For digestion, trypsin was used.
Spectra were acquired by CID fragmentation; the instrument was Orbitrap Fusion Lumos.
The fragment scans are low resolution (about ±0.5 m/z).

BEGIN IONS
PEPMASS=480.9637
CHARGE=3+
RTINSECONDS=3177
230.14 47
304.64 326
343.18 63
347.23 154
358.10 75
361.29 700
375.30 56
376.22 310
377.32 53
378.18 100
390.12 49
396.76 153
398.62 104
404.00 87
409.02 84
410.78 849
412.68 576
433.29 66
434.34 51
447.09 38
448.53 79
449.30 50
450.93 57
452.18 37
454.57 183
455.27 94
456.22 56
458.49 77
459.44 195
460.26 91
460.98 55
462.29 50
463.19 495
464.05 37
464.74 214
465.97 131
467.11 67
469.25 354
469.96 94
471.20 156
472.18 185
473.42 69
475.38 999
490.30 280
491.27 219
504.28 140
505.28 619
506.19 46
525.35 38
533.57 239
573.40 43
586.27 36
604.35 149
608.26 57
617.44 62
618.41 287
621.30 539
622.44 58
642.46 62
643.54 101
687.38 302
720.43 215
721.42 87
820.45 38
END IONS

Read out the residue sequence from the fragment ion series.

Precursor m/z = 480.9637, charge = 3+, neutral mass = 1439.869 Da.

Reading from the C-terminal end, the y series starts at water plus a proton (19.018):
y1 376.22: +357.20 = K(+229.16)
y2 490.30: +114.08 = N
y3 621.30: +131.00 = M
y4 720.43: +99.13 = V
Beyond the last y ion, up to the whole peptide (MH+): 720.45 = residues not identified by this step

b-ion series, N-terminus onward, starting at 1.007 (a proton):
b1 343.18: +342.17 = L/I with the terminal +229.16
b3 608.26: +265.08 = a gap that fits H + Q (order open)
b5 820.45: +212.19 = a gap that fits D + P, or L/I + V (order open)
Last b -> MH+ - H2O (whole peptide): 602.42 = residues not identified by this step

Joining the ladders at b 608.26 and y 720.43: 113.19 = L/I

Together the steps give [TMT6plex]-L<gap 265.08>LVMNK[TMT6plex], with each open stretch written as its mass. L = Leu or Ile.

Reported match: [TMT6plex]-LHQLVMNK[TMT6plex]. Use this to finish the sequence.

265.08 = HQ (calculated 265.117)
Total: 1439.869 Da calculated, 1439.869 Da from the precursor.

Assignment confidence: high, 99%
Explained peaks:
y1	376.22
y2	490.30
y3	621.30
y4	720.43
b1	343.18
b3	608.26
b3²⁺	304.64
b5	820.45
b5²⁺	410.78
b7²⁺	533.57
y3-NH3	604.35
b2-H2O	462.29
y1 M+1	377.32
y3 M+1	622.44